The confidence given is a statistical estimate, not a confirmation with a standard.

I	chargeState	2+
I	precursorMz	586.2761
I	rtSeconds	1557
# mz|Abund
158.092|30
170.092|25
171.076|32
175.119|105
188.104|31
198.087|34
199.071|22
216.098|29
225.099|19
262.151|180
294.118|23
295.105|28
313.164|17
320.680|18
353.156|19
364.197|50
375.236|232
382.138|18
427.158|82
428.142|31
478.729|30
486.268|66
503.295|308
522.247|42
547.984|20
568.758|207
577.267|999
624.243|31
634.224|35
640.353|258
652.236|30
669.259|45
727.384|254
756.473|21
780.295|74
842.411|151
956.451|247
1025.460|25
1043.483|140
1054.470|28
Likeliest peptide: QSNDSHQLSR
Chance of being right: 0.99
Chemical formula: C45H74N18O19; Theoretical neutral mass: 1170.5378 Da; Error: -0.1 ppm; Explained intensity: 87%; Bond coverage: 9 of 9; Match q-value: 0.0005
What each peak is: y1 175.119, y2 262.151, y3 375.236, y4 503.295, y5 640.353, y5 2+ 320.680, y6 727.384, y6 2+ 364.197, y7 842.411, y8 956.451, y8 2+ 478.729, y9 1043.483, y9 2+ 522.247, b2 216.098, b6 669.259, y1-NH3 158.092, y4-NH3 486.268, b2-H2O 198.087, b2-NH3 199.071, b4-H2O 427.158, b4-NH3 428.142, b6-NH3 652.236, b7-NH3 780.295, a2 188.104, parent-H2O 2+ 577.267, internal SH 225.099, internal SHQ 353.156

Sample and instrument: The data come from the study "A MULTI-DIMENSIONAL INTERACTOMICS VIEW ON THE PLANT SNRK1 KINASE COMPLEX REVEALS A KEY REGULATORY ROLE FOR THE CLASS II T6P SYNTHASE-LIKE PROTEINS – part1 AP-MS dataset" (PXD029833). In terms of species, the sample is from Arabidopsis thaliana. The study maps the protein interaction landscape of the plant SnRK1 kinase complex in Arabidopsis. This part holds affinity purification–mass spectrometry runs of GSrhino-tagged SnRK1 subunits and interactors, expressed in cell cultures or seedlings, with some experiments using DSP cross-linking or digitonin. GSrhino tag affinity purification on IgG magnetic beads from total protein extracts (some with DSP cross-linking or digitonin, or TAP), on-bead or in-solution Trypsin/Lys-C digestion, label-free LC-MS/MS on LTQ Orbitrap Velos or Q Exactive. Enzymatic digestion was performed using trypsin.